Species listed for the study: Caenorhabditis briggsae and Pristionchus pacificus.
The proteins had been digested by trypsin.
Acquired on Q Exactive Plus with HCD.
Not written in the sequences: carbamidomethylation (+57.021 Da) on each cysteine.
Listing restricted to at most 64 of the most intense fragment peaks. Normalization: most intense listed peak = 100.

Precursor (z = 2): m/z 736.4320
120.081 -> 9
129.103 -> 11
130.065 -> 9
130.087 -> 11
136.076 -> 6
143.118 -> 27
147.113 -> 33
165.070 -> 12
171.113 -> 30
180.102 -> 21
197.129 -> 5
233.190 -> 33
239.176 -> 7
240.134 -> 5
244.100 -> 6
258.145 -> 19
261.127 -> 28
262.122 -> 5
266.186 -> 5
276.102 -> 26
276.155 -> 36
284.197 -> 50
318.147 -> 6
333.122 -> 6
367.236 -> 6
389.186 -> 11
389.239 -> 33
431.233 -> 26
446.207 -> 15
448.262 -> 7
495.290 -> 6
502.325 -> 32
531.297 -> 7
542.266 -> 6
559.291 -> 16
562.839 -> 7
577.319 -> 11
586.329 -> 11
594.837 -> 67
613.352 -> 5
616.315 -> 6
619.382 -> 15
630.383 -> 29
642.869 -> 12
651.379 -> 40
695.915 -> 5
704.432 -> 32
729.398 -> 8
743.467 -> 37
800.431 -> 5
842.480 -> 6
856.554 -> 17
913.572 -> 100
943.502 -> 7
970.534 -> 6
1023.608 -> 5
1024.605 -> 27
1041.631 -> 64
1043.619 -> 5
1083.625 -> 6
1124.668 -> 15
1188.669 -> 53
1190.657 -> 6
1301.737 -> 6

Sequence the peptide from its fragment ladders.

Precursor m/z 736.4320 at 2+ works out to 1470.849 Da neutral mass.

Here is the y series, read from the C-terminus and starting from water plus a proton (19.018):
y1 147.113: +128.095 = K
y2 276.155: +129.042 = E
y3 389.239: +113.084 = L/I
y4 502.325: +113.086 = L/I
y5 630.383: +128.058 = Q
y6 743.467: +113.084 = L/I
y7 856.554: +113.087 = L/I
y8 913.572: +57.018 = G
y9 1041.631: +128.059 = Q
y10 1188.669: +147.038 = M(+15.99)
Remainder from the last y ion to MH+: 283.19 = a stretch that the mass alone does not identify

From the N-terminus, the b series, with one proton (1.007) as its origin:
b2 171.113: +170.106 = a gap that fits A + V, or G + L/I (order open)
b3 284.197: +113.084 = L/I
b4 431.233: +147.036 = M(+15.99)
b5 559.291: +128.058 = Q
b6 616.315: +57.024 = G
b7 729.398: +113.083 = L/I
b8 842.480: +113.082 = L/I
b9 970.534: +128.054 = Q
b10 1083.625: +113.091 = L/I
Remaining mass between the last b ion and MH+ - H2O: 370.22 = a stretch that the mass alone does not identify

That gives <gap 170.106>LM[Oxidation]QGLLQLLEK; these steps do not settle the rest. L stands for leucine or isoleucine, which have the same mass.

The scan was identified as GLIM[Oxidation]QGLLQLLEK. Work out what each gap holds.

GL weighs 170.106, for the gap of 170.106.
Total: 1470.848 Da calculated, 1470.849 Da from the precursor.

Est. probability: 99%
Assignments: 147.113 = y1 | 276.155 = y2 | 389.239 = y3 | 502.325 = y4 | 630.383 = y5 | 743.467 = y6 | 856.554 = y7 | 913.572 = y8 | 1041.631 = y9 | 1188.669 = y10 | 594.837 = y10++ | 651.379 = y11++ | 171.113 = b2 | 284.197 = b3 | 431.233 = b4 | 559.291 = b5 | 616.315 = b6 | 729.398 = b7 | 842.480 = b8 | 970.534 = b9 | 1083.625 = b10 | 129.103 = y1-H2O | 130.087 = y1-NH3 | 258.145 = y2-H2O | 613.352 = y5-NH3 | 1024.605 = y9-NH3 | 1124.668 = y10-CH4SO | 562.839 = y10-CH4SO++ | 586.329 = y10-NH3++ | 619.382 = y11-CH4SO++ | 642.869 = y11-NH3++ | 266.186 = b3-H2O | 367.236 = b4-CH4SO | 495.290 = b5-CH4SO | 542.266 = b5-NH3 | 143.118 = a2 | 531.297 = a5 | 704.432 = precursor-CH4SO++ | 261.127 = internal IM[Oxidation] | 276.102 = internal M[Oxidation]Q | 333.122 = internal M[Oxidation]QG | 389.186 = internal IM[Oxidation]Q | 446.207 = internal IM[Oxidation]QG